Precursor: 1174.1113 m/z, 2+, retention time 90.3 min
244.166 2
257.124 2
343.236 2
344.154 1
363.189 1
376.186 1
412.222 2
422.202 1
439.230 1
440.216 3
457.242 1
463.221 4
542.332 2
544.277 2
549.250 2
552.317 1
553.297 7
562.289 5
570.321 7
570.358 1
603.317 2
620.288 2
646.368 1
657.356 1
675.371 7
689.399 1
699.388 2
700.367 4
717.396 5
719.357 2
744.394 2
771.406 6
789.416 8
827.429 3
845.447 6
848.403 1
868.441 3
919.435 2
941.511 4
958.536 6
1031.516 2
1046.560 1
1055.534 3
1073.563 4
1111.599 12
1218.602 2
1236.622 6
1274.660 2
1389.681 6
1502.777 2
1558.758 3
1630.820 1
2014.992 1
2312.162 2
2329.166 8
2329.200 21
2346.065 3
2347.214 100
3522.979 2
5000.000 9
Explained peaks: y2 (244.166), y3 (343.236), y5 (570.358), y10 (1111.599), y11 (1274.660), y12 (1389.681), y13 (1502.777), y14 (1630.820), b2 (257.124), b3 (344.154), b4 (457.242), b5 (570.321), b6 (717.396), b7 (845.447), b8 (958.536), b9 (1073.563), b10 (1236.622), b4-H2O (439.230), b4-NH3 (440.216), b5-H2O (552.317), b5-NH3 (553.297), b6-H2O (699.388), b6-NH3 (700.367), b7-H2O (827.429), b8-NH3 (941.511), b9-H2O (1055.534), b10-H2O (1218.602), b13-NH3 (1558.758), a5 (542.332), a6 (689.399), precursor (2347.214)
Top hit: QQSLLFQIDYPEISDNIVPK
Probability: 99%
PTMs: none; Molecular formula: C107H167N25O34; Calculated mass: 2346.2107 Da; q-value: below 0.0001; Residues the ladder does not order: P11-D15, N16-I17, P19-K20

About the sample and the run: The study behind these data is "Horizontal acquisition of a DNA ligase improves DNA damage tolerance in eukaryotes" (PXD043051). Material from Adineta vaga was analysed. Experimental condition: material: whole animal soluble protein extract. Digestion of the proteins employed trypsin. Instrument used: timsTOF Pro.